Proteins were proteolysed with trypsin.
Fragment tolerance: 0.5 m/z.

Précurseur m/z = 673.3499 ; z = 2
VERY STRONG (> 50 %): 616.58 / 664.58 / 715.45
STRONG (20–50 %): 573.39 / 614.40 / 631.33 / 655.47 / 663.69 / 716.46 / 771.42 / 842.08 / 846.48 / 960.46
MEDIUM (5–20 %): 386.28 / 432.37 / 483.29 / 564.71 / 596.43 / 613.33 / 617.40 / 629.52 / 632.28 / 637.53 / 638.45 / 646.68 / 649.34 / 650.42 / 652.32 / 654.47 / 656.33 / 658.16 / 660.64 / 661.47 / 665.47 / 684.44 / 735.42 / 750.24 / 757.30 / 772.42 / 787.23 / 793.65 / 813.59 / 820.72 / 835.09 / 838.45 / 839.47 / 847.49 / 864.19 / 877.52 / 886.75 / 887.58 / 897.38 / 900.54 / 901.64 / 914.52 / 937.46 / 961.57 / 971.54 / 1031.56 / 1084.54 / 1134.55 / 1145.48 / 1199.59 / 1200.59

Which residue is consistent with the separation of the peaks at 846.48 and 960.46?
A residue mass of 114.04, that of asparagine (N), matches the observed gap of 113.98.

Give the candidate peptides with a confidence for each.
{"SLNANMPSVWVK": "99%"}

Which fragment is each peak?
ion	m/z
b4	386.28
y3	432.37
b5-NH3	483.29
y10 2+	573.39
b6-H2O	613.33
b6	631.33
b6 isotope	632.28
prec-H2O 2+	664.58
y6	715.45
y6 isotope	716.46
y7	846.48
y7 isotope	847.49
b9	914.52
y8	960.46
y8 isotope	961.57
y9	1031.56
y10	1145.48
b11	1199.59
b11 isotope	1200.59